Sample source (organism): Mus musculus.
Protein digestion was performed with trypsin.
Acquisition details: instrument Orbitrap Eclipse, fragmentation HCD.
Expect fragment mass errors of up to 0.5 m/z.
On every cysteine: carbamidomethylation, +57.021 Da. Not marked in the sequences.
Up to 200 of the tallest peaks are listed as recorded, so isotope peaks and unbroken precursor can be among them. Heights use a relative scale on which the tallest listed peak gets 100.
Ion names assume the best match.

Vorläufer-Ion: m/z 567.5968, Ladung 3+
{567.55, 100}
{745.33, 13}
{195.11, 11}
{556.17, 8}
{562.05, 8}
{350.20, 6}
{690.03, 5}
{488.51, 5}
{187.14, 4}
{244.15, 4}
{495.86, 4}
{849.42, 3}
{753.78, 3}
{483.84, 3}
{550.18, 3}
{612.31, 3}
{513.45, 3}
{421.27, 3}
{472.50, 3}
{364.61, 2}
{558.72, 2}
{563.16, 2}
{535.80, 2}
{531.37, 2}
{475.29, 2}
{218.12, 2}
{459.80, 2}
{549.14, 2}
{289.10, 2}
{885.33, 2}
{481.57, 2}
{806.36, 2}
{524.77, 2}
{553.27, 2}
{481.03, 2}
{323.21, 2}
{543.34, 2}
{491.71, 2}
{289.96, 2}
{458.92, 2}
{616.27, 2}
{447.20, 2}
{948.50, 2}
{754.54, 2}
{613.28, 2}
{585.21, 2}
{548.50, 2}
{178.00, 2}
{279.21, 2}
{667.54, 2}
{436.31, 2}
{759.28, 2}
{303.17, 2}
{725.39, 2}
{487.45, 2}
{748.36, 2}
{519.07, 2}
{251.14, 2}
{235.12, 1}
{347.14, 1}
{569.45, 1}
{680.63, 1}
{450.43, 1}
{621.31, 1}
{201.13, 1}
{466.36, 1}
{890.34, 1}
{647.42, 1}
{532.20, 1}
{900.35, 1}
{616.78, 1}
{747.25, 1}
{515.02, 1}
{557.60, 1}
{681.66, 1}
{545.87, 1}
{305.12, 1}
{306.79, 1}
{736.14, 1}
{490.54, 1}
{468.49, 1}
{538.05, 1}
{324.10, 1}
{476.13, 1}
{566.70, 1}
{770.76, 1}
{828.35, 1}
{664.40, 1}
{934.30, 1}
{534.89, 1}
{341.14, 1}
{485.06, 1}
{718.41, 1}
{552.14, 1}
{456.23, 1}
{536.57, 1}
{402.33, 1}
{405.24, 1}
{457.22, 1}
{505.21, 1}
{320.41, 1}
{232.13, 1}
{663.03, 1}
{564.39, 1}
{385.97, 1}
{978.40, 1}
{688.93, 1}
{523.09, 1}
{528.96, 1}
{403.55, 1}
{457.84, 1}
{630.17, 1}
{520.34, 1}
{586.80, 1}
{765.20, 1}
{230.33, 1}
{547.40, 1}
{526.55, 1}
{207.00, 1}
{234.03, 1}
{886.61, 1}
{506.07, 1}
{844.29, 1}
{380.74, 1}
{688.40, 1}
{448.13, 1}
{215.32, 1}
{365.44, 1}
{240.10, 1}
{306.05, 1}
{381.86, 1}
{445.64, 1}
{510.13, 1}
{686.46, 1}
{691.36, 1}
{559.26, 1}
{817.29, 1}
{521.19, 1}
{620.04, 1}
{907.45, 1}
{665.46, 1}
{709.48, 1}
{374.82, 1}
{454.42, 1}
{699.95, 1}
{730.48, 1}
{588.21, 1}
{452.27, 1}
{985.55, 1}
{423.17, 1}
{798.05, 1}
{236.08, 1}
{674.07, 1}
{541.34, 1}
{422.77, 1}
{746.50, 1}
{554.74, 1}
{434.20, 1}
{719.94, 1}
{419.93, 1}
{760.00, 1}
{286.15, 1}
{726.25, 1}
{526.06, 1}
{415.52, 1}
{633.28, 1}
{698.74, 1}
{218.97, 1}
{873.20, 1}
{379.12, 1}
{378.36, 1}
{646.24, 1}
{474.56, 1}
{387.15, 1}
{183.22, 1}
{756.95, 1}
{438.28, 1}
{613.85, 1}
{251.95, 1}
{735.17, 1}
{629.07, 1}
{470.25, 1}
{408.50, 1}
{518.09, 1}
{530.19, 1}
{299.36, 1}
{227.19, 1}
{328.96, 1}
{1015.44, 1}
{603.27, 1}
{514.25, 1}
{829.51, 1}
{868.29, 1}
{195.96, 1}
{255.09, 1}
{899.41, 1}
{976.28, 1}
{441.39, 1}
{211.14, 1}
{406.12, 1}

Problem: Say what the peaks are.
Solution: y12-NH3²⁺ or y12-H2O²⁺ = 745.33, b2 = 195.11, p-H2O³⁺ = 562.05, y11²⁺ = 690.03, b8²⁺ = 488.51, y5 = 612.31, y4 = 475.29, y7 = 885.33, b3 = 323.21, y10²⁺ = 616.27, y2 = 303.17, y6 = 725.39, y6 13C = 726.25, b4 = 470.25

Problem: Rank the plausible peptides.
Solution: GHQFSCVCLHGDRK [very strong]

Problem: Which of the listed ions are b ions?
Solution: b2, b3, b4 and b8.